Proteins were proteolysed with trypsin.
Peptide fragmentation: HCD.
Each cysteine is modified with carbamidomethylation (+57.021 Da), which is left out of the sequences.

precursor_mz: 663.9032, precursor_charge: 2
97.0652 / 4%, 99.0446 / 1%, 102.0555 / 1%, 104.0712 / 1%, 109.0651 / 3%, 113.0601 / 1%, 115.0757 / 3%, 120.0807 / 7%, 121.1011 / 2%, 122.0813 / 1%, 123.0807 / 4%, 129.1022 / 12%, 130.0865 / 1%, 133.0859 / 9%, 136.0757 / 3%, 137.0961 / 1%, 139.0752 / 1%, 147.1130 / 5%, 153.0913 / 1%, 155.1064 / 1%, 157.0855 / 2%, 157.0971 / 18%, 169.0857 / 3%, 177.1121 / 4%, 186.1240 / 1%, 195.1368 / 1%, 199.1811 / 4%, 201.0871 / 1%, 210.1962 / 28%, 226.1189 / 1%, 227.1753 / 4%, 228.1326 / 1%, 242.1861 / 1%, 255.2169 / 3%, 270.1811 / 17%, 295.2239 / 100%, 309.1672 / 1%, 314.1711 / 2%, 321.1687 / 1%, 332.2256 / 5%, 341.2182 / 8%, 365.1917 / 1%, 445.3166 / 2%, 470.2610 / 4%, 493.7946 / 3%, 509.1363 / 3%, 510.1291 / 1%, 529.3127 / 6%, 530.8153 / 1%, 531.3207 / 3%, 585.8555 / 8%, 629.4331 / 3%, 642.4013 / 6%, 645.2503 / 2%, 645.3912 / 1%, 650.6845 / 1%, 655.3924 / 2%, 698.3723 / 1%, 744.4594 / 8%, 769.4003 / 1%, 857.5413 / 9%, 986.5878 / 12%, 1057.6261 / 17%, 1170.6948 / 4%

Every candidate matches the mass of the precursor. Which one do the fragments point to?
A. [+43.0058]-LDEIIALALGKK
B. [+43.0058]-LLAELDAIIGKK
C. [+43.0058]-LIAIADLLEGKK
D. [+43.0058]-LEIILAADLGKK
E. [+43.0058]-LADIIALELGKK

B
Ion matches (b and y): 8 for A, 18 for B, 11 for C, 6 for D and 7 for E.

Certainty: very strong
Marked peaks: 147.1130 y1; 332.2256 y3; 445.3166 y4; 629.4331 y6; 744.4594 y7; 857.5413 y8; 986.5878 y9; 493.7946 y9++; 1057.6261 y10; 529.3127 y10++; 1170.6948 y11; 585.8555 y11++; 157.0971 b1; 270.1811 b2; 341.2182 b3; 470.2610 b4; 698.3723 b6; 769.4003 b7; 130.0865 y1-NH3; 129.1022 a1; 242.1861 a2; 655.3924 p-NH3++; 314.1711 internal LAE; 102.0555 immonium E